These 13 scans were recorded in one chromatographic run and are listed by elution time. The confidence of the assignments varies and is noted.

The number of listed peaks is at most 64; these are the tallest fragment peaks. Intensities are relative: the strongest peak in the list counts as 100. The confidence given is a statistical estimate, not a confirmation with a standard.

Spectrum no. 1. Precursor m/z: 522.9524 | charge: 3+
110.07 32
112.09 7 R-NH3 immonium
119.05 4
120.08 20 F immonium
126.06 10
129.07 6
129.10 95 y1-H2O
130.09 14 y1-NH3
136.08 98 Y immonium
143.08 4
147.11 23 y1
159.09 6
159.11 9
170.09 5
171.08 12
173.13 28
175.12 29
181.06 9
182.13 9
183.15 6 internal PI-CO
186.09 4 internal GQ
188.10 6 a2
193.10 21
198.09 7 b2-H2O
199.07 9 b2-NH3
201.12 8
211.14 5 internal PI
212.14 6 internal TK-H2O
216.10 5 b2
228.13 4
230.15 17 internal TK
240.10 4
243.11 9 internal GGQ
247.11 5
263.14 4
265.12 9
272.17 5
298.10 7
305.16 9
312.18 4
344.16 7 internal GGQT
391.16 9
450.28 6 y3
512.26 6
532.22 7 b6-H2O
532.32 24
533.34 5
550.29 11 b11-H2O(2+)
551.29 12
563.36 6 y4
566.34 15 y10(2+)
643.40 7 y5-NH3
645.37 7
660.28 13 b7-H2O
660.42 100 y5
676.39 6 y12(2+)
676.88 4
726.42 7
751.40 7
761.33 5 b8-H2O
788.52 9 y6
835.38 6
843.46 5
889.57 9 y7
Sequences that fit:
#1 QSGYGGQTKPIFRK: 0.99

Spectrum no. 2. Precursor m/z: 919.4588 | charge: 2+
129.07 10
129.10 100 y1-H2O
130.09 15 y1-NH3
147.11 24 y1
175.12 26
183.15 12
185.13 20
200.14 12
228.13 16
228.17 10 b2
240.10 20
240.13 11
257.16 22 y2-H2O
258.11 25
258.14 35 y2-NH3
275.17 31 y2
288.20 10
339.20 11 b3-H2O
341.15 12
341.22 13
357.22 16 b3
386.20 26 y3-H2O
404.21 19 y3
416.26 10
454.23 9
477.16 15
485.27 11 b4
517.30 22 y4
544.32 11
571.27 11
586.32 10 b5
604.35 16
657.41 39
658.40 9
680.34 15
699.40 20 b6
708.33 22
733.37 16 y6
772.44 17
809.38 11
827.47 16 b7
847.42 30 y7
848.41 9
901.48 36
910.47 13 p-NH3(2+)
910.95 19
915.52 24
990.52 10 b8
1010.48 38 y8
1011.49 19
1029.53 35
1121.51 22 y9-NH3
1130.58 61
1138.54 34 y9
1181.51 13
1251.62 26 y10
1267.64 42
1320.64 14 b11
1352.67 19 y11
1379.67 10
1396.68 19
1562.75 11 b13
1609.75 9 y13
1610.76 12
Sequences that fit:
#1 KVEQTIQYNSELEQK as its M+1 isotope: 0.90

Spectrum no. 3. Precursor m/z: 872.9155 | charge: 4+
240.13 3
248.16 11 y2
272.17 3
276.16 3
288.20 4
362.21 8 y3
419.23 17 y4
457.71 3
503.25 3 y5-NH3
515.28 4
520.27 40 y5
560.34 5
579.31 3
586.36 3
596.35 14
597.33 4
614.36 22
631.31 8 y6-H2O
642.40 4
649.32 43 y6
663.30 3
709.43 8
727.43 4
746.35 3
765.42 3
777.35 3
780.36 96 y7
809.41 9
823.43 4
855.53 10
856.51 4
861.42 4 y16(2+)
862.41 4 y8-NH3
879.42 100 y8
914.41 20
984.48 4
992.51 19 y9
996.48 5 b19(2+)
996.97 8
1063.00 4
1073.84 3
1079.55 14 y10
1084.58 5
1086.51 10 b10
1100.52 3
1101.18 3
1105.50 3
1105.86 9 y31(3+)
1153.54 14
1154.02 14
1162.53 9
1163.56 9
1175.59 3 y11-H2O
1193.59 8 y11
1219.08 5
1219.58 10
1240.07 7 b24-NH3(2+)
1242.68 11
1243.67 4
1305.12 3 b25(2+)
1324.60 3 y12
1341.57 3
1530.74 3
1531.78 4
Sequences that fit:
#1 TAPSGSEYRHPGASDRPQPTAMNSIVMETGNTK as its M+1 isotope: 0.85

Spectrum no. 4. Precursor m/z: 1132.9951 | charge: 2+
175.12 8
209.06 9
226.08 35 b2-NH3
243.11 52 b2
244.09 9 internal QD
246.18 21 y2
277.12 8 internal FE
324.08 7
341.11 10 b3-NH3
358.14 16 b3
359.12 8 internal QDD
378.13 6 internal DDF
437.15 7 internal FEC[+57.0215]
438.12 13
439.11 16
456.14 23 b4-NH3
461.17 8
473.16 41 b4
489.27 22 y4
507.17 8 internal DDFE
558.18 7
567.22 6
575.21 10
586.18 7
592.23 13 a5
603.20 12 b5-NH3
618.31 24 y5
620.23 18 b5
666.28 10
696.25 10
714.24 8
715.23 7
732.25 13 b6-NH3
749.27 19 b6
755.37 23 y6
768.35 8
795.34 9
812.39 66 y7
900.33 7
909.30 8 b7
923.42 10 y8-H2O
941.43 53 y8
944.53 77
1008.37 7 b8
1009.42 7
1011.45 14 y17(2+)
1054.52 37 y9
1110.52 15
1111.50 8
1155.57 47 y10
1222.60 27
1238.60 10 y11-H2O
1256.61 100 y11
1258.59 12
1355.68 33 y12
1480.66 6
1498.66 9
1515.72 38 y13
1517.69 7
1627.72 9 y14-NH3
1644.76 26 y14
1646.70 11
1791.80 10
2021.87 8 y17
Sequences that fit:
#1 NQDDFEC[+57.0215]VTTLEGHENEVK as its M+1 isotope: 0.90

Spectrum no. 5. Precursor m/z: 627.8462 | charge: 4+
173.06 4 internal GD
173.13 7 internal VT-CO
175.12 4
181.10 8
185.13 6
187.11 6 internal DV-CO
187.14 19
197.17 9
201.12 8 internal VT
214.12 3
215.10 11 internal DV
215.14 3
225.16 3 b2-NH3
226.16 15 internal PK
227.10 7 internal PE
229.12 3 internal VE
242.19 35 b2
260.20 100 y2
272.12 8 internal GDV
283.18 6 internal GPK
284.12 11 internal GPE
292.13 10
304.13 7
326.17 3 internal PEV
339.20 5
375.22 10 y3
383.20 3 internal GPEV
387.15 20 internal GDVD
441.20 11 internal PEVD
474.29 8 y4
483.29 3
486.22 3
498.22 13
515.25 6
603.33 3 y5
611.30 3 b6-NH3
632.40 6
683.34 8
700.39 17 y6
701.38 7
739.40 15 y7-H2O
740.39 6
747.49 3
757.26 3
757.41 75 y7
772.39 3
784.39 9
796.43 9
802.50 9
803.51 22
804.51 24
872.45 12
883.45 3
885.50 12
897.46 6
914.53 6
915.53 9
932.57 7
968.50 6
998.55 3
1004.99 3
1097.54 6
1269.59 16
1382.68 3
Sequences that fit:
#1 IKGDVDVTGPKVEGDLKGPEVDLK: 0.90

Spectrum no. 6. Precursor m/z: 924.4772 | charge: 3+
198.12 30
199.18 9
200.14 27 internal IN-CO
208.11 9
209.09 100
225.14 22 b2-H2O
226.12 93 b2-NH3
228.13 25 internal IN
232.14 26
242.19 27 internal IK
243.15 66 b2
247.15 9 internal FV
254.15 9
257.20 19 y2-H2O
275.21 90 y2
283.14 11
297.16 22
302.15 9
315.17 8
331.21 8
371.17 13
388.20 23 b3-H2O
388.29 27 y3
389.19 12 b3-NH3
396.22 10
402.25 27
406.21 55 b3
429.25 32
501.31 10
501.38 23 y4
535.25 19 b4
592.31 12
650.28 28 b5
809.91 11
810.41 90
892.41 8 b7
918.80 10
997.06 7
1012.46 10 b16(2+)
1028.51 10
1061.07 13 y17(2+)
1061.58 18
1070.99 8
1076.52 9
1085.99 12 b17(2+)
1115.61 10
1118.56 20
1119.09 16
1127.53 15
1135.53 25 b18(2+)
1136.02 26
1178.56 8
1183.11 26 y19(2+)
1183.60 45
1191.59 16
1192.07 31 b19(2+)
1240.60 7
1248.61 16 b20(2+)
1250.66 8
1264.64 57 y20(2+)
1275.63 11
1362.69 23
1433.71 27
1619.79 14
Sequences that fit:
#1 NKYEDEINKRTEMENEFVLIKK as its M+1 isotope: 0.90

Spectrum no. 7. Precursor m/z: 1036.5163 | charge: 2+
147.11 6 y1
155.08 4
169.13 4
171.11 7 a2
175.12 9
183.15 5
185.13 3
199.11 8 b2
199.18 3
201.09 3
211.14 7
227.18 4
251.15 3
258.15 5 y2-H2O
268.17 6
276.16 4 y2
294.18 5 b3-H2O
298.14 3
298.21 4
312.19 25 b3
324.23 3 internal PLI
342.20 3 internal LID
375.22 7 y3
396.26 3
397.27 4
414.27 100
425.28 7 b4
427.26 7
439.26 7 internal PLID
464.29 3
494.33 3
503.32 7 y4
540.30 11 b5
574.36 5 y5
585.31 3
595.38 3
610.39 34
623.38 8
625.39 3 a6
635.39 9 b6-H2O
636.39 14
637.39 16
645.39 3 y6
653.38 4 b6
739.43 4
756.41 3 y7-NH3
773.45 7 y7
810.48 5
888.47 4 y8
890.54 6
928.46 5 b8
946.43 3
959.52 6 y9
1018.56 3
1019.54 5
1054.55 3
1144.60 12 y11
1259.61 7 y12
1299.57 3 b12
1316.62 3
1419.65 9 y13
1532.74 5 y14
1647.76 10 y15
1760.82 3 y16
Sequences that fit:
#1 TPLIDLC[+57.0215]DGQADQAAKVEK: 0.90

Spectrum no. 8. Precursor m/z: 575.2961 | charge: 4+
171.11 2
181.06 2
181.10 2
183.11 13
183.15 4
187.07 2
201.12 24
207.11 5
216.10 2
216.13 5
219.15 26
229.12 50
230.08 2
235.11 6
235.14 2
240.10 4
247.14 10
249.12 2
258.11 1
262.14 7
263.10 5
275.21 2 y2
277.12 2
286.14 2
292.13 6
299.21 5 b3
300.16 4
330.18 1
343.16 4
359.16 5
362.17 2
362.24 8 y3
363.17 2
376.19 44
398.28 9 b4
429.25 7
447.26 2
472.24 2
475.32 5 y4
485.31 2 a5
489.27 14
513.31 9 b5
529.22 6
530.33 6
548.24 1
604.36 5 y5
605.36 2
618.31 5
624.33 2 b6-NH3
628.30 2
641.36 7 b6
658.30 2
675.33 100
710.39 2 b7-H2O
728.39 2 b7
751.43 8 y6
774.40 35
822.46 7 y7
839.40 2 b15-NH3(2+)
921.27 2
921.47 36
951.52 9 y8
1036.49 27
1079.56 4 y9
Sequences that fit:
#1 KGIVDQSQQ[+0.9840]AYQEAFEISKK: 0.45
#2 KGIVDQSQ[+0.9840]QAYQEAFEISKK: 0.30
#3 KGIVDQSQQAYQ[+0.9840]EAFEISKK: 0.10
The site of the modification is ambiguous.

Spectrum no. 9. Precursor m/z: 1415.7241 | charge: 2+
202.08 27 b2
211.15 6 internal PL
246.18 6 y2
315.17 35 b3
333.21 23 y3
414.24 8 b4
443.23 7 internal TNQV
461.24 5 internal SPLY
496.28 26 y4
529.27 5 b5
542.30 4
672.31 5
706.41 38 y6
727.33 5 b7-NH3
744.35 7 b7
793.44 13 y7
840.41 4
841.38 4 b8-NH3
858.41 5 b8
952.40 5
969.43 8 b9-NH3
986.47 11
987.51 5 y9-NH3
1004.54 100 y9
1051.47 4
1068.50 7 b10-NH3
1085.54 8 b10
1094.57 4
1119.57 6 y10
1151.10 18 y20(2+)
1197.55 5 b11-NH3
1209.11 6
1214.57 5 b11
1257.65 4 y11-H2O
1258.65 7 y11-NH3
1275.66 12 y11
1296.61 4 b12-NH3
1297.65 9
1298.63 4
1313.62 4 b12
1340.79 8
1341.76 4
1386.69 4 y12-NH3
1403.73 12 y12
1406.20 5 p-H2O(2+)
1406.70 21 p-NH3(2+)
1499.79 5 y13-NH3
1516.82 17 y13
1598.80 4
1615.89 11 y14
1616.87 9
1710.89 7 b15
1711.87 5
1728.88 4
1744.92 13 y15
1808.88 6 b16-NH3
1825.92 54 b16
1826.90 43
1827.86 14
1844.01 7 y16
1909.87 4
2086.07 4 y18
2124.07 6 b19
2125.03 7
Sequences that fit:
#1 SNLVDNTNQVEVLQRDPNSPLYSVK as its M+1 isotope: 0.90

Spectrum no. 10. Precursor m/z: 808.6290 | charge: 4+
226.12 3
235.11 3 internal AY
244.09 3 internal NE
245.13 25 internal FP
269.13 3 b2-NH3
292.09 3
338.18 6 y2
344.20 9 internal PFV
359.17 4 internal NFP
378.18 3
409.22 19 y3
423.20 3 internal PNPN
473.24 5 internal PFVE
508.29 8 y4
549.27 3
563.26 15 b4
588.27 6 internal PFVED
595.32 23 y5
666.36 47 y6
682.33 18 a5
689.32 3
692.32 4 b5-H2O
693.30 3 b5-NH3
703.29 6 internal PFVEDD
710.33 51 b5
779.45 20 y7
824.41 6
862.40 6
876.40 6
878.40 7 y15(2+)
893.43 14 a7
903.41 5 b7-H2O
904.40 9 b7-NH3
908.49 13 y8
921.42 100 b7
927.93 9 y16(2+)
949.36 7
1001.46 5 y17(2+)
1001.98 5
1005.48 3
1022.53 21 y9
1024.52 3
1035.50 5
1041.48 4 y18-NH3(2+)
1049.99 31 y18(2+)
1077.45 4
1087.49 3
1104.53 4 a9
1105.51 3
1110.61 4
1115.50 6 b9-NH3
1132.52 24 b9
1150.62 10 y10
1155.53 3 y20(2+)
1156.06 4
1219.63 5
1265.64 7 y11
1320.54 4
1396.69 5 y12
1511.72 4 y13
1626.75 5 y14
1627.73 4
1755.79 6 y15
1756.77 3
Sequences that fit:
#1 ERYNFPNPNPFVEDDMDKNEIASVAYR as its M+1 isotope: 0.90

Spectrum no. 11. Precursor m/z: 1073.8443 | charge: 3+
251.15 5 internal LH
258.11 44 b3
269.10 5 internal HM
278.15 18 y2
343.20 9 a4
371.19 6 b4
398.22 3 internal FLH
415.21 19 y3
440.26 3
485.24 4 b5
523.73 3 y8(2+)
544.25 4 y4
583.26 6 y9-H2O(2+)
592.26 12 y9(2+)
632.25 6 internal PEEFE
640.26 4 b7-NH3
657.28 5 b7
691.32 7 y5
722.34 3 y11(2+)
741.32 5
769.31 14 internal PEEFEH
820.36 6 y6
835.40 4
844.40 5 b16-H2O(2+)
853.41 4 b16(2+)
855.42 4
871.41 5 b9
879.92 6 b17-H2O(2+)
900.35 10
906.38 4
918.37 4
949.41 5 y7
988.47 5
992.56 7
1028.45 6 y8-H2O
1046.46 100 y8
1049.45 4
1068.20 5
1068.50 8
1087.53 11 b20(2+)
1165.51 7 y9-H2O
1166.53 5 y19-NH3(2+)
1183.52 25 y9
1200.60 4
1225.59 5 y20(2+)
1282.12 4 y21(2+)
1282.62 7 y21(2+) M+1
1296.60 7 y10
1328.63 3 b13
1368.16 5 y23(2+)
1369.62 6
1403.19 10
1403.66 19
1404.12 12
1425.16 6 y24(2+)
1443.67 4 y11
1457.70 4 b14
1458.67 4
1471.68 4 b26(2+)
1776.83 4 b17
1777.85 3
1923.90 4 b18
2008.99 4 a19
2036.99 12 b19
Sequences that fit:
#1 AADLNGDLTATREEFTAFLHPEEFEHMK: 0.99

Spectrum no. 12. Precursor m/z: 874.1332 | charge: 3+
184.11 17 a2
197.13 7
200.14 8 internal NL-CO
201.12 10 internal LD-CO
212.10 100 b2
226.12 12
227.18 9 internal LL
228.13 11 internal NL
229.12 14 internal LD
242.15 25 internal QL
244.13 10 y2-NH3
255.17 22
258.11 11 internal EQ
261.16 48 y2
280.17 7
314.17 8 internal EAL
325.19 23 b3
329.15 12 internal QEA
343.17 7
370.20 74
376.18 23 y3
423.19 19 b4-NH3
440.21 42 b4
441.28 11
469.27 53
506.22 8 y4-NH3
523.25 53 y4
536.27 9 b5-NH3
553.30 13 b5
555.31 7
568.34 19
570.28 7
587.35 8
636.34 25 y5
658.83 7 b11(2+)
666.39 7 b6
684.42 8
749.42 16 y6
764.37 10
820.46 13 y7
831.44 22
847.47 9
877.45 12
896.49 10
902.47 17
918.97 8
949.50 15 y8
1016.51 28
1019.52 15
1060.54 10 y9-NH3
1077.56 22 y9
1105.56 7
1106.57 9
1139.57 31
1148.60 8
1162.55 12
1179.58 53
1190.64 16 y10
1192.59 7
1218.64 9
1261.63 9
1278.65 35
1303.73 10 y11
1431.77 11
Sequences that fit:
#1 PNLDLLEQQHQLIQEALIFDNK as its M+1 isotope: 0.90

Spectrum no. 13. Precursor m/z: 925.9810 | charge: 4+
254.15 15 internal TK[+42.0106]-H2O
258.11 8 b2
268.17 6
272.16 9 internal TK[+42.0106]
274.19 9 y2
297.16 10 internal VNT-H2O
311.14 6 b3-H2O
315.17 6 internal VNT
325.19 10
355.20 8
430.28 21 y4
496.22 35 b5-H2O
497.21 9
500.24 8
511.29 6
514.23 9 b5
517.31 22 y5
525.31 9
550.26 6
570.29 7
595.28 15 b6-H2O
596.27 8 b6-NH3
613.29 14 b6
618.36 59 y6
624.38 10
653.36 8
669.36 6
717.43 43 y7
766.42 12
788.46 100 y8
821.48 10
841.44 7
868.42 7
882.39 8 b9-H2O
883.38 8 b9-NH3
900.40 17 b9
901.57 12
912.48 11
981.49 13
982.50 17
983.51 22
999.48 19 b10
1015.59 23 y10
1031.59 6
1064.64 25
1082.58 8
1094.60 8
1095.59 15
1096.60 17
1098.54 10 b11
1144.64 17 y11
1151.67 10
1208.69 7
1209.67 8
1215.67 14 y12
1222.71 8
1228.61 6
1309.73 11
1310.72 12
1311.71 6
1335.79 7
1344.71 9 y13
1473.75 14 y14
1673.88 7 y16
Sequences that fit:
#1 EQANAVSEAVVSSVNTVATK[+42.0106]TVEEAENIAVTSGVVR: 0.99

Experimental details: The sample was obtained from Homo sapiens. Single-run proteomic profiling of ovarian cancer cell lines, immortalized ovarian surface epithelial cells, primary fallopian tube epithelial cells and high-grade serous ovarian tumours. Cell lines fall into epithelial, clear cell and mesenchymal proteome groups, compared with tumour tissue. Sample details: material: cell line; strain: OVCAR5. Digestion of the proteins employed trypsin. Fragmentation was carried out by HCD.